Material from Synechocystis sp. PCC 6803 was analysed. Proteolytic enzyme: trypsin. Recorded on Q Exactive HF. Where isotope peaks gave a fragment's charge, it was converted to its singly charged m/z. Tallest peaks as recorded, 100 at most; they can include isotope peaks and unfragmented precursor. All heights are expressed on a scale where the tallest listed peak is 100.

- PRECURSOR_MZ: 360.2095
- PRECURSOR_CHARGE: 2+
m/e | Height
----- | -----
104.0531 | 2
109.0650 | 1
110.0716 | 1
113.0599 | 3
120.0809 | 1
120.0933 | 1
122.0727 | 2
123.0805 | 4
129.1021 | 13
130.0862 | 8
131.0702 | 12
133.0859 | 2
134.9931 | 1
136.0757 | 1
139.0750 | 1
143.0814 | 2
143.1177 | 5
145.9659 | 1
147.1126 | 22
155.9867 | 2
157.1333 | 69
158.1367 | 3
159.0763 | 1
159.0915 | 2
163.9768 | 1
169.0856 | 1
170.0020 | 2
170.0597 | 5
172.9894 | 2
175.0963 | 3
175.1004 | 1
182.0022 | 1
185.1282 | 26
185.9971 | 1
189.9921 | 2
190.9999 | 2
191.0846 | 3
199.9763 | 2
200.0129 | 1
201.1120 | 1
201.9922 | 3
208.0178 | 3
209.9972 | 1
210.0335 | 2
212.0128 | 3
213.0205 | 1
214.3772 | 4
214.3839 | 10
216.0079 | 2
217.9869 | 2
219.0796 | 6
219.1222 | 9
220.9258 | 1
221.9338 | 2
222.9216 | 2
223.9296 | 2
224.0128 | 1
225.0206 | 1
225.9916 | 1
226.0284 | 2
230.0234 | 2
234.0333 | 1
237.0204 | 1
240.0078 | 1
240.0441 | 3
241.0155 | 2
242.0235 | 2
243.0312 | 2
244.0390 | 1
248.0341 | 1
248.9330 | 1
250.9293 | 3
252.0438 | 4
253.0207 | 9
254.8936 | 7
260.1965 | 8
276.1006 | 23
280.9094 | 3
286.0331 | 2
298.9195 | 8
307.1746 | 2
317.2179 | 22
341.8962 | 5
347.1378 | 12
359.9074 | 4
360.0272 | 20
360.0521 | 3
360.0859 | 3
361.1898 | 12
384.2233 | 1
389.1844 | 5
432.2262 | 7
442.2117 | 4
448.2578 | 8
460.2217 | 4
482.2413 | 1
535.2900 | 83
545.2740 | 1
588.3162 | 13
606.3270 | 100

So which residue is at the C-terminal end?
Lysine, written K.

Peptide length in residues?
7 residues in total.

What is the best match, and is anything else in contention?
LASMGIK
Estimated confidence: confident, 99%

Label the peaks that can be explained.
[(104.0531, "immonium M"), (129.1021, "y1-18"), (130.0862, "y1-17"), (147.1126, "y1"), (157.1333, "a2"), (158.1367, "a2 13C"), (159.0763, "AS internal"), (185.1282, "b2"), (191.0846, "SM-28 internal"), (219.0796, "SM internal"), (260.1965, "y2"), (276.1006, "SMG internal"), (317.2179, "y3"), (347.1378, "ASMG internal"), (389.1844, "SMGI internal"), (432.2262, "a5"), (442.2117, "b5-18"), (448.2578, "y4"), (460.2217, "b5"), (535.2900, "y5"), (588.3162, "y6-18"), (606.3270, "y6")]

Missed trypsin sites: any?
Zero missed sites.

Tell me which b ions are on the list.
b2 and b5.